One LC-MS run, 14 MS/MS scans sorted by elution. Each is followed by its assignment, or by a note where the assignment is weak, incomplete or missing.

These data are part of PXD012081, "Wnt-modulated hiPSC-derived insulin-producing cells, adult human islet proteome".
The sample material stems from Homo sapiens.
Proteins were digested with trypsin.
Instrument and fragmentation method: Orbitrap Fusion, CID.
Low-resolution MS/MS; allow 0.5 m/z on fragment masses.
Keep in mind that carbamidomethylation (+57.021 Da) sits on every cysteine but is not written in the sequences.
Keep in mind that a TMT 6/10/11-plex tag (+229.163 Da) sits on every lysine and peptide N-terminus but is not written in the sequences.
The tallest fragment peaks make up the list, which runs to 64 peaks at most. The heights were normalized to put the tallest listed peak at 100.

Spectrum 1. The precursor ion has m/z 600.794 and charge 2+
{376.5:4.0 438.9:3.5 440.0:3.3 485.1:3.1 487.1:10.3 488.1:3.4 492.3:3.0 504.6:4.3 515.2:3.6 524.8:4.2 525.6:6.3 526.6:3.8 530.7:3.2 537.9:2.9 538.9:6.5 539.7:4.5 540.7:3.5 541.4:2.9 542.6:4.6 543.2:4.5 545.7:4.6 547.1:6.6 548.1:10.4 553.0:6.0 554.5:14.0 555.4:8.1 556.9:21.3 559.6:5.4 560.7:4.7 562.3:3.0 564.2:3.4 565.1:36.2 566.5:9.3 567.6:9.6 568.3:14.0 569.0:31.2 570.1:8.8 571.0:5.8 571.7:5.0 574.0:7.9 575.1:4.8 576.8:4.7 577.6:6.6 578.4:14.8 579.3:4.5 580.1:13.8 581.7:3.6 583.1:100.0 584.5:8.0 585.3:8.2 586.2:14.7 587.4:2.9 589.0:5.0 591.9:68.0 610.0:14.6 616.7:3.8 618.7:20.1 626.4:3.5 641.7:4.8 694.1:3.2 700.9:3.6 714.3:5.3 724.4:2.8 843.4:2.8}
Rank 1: none found

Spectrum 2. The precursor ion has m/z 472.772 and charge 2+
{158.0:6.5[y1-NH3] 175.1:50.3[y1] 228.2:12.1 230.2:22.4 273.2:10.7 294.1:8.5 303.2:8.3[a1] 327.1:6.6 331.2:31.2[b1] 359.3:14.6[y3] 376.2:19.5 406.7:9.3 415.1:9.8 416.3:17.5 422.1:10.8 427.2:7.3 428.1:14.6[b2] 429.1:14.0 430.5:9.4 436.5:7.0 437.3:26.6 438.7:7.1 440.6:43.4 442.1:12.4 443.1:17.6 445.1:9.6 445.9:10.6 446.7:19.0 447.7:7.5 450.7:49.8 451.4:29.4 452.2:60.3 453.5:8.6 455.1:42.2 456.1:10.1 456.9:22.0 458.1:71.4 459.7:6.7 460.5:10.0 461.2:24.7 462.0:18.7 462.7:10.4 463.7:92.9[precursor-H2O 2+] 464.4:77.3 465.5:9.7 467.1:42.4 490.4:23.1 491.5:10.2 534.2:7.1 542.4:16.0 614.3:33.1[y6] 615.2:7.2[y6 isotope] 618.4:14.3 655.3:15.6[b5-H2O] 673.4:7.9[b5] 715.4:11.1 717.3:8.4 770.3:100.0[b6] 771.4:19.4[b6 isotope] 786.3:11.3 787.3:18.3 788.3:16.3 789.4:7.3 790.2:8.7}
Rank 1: TPSASPR (tentative) or TSAPPSR (speculative)
Another sequence also explains some of the peaks.

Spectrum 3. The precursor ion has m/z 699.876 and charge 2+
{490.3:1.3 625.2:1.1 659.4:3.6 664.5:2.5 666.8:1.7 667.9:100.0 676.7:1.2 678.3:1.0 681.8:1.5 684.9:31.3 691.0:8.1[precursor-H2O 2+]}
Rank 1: QQM[Oxidation]FENK (tentative)

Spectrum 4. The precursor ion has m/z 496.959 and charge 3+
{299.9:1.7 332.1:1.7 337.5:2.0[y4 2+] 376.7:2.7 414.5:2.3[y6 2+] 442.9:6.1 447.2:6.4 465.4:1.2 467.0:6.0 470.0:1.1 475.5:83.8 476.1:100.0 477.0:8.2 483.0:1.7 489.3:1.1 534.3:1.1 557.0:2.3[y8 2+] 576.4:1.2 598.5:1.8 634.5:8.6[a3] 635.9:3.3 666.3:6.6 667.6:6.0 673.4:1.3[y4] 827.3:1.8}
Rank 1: M[Oxidation]ERPGPSLK (good)
Elemental formula: C59[13C]8H115N15[15N]2O18S
Monoisotopic mass: 1487.8536 Da
Source protein: Inositol-3-phosphate synthase 1 (ISYNA1, Q9NPH2)
Residues: 508-516

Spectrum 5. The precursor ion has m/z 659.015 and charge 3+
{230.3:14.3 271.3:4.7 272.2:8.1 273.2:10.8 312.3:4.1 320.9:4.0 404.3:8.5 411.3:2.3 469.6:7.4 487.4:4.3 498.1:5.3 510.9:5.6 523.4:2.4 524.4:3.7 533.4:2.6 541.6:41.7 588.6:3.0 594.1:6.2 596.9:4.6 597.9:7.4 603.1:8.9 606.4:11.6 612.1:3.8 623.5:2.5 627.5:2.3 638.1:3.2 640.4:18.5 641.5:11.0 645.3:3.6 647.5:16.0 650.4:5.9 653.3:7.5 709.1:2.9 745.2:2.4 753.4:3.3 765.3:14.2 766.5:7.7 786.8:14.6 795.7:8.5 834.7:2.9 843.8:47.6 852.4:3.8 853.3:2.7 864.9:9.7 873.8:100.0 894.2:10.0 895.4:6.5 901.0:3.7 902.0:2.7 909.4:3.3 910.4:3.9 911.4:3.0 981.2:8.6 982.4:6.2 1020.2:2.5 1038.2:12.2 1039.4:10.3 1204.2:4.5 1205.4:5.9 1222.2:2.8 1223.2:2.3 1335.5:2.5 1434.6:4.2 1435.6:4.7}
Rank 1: unassigned

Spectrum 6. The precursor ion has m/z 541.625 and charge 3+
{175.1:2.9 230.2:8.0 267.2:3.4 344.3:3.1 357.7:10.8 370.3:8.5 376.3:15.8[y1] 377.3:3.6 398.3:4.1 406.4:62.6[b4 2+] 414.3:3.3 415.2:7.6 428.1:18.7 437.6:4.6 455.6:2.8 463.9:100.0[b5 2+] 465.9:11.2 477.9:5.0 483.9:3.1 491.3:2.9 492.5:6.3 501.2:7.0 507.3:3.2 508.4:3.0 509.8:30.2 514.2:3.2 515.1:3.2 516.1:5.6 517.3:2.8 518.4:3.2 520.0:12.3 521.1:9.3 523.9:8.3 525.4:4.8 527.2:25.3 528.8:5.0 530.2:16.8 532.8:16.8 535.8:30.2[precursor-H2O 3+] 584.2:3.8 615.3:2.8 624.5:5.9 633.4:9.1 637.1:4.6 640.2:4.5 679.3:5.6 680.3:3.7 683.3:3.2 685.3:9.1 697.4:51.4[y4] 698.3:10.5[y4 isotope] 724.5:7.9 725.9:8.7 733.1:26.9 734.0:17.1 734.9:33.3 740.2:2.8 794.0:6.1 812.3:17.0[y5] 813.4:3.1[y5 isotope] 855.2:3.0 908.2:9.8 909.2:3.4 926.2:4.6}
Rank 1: FRYDDGTYK (firm)
Elemental formula: C69[13C]8H113N15[15N]2O21
Monoisotopic mass: 1621.8506 Da
Source protein: Phosphatidylinositol 3,4,5-trisphosphate-dependent Rac exchanger 1 protein (PREX1, Q8TCU6)
Residues: 494-502

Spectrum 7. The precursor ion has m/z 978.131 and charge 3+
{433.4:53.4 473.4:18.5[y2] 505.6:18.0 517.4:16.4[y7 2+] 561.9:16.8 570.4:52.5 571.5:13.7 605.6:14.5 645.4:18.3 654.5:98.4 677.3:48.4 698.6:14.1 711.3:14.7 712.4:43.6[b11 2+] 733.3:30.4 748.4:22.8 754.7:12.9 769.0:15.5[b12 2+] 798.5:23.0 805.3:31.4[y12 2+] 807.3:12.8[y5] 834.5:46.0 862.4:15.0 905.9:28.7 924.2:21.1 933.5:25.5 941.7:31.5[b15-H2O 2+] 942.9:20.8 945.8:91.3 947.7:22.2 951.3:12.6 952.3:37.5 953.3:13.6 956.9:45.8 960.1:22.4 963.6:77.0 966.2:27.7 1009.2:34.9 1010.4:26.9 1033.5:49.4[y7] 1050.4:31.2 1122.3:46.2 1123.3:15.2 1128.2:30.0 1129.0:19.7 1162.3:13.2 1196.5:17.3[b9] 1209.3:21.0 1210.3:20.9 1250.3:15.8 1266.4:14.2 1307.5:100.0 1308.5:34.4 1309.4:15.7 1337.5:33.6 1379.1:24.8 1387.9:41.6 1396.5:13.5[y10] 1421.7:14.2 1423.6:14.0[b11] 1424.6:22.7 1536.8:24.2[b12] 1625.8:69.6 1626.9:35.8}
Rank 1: AAEECGYSVQVISM[Oxidation]EPESCSPK (good)
Elemental formula: C117[13C]8H200N28[15N]2O44S3
Monoisotopic mass: 2931.3706 Da
Source protein: Glutathione S-transferase C-terminal domain-containing protein (GSTCD, Q8NEC7)
Residues: 603-624

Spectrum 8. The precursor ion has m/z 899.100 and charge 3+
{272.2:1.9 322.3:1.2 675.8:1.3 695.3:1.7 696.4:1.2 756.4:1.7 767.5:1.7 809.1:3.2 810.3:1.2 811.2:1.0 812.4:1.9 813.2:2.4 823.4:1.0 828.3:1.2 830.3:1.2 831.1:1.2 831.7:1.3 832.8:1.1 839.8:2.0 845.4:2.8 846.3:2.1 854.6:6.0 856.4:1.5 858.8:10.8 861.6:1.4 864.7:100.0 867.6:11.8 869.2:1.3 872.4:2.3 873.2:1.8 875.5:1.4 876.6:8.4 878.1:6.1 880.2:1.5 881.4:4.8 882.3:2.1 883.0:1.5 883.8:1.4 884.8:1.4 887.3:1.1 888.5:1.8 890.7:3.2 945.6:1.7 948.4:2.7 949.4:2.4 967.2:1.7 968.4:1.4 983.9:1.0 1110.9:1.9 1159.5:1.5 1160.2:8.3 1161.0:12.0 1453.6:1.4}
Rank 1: unassigned

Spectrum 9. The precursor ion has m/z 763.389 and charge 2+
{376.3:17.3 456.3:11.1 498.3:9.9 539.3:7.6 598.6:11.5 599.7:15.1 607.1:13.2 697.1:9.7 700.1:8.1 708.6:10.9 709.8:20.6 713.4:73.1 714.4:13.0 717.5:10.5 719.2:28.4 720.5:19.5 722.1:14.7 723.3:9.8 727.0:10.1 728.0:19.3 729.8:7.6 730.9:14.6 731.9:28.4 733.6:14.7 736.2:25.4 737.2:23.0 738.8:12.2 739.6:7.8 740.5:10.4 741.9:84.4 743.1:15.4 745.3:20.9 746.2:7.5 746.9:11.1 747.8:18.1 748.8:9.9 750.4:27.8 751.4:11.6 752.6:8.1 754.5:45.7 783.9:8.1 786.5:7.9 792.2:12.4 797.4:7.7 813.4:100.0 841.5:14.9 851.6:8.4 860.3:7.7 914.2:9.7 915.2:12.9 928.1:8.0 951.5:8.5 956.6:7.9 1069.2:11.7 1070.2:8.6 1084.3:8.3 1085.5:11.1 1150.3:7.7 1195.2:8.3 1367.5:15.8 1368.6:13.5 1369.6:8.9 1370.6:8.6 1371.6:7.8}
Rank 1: unassigned

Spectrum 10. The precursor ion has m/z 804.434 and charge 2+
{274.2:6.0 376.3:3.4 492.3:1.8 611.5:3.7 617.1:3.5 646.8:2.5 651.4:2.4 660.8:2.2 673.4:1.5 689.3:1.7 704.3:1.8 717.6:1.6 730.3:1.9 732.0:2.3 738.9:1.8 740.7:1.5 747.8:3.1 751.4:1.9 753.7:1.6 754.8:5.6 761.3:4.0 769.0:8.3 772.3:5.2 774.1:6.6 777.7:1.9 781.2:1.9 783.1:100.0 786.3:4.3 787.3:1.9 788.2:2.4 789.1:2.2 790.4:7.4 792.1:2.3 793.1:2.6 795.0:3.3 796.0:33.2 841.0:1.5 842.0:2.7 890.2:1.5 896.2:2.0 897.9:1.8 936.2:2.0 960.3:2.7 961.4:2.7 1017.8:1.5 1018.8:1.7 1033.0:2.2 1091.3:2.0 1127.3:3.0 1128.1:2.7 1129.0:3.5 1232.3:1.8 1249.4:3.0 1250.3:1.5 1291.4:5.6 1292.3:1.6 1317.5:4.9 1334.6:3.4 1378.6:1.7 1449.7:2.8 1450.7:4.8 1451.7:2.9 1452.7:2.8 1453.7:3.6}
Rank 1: no peptide assigned

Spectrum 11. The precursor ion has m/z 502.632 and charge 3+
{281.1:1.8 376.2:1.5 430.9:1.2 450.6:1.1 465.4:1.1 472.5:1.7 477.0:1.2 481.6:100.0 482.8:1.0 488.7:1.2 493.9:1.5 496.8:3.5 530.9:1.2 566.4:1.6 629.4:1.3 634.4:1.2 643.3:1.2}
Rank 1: unassigned

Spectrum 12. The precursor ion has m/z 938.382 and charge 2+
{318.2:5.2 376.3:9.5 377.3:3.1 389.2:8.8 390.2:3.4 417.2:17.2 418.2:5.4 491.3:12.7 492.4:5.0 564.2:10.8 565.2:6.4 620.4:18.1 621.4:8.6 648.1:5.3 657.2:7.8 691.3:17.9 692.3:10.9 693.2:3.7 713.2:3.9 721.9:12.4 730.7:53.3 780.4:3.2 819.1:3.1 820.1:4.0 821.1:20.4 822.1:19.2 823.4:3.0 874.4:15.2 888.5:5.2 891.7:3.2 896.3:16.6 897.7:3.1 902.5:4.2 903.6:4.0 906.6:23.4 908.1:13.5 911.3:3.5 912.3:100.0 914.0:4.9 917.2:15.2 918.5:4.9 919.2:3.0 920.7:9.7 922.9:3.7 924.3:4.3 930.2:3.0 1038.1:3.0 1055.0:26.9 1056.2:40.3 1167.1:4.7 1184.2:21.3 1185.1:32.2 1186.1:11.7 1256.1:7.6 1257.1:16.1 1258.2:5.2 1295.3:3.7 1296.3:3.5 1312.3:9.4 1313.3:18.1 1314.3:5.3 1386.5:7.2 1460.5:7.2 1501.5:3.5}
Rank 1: not identified

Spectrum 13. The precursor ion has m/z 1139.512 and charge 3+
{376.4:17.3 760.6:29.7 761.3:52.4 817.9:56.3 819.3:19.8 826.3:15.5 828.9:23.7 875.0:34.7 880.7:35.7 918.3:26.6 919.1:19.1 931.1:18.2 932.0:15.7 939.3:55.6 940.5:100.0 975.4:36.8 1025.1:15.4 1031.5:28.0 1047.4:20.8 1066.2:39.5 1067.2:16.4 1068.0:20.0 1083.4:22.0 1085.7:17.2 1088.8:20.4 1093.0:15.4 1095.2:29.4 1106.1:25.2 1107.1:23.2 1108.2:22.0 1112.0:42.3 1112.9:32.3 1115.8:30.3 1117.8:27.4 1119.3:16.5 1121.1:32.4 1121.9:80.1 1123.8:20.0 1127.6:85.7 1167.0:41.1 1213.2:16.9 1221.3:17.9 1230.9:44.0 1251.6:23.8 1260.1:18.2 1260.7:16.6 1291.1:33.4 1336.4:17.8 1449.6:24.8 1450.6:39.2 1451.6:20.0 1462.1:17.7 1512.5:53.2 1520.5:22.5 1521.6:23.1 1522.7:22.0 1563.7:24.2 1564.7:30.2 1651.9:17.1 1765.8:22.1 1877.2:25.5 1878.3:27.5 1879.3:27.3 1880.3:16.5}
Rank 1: unidentified

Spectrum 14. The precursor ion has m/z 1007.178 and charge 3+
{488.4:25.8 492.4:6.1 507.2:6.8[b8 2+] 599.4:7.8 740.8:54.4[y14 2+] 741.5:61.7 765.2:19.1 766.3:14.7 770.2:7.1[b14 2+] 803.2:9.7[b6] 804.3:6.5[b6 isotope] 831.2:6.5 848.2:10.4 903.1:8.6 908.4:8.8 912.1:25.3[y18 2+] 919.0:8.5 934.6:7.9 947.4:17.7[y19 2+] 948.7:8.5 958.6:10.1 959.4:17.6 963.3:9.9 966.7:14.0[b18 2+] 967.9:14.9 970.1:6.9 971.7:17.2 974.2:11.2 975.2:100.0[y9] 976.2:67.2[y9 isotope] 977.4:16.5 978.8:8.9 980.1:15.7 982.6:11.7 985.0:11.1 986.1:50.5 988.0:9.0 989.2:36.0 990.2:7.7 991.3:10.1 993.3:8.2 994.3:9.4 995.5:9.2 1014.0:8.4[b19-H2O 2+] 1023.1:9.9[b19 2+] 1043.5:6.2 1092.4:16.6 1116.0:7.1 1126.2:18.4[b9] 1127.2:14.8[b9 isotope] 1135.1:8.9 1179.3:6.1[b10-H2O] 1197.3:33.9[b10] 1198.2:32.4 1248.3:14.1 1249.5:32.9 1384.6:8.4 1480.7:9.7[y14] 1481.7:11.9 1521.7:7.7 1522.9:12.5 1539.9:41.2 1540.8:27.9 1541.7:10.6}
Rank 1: AGSNEDPILAPSGTPPPTIPPDETFGGR (tentative)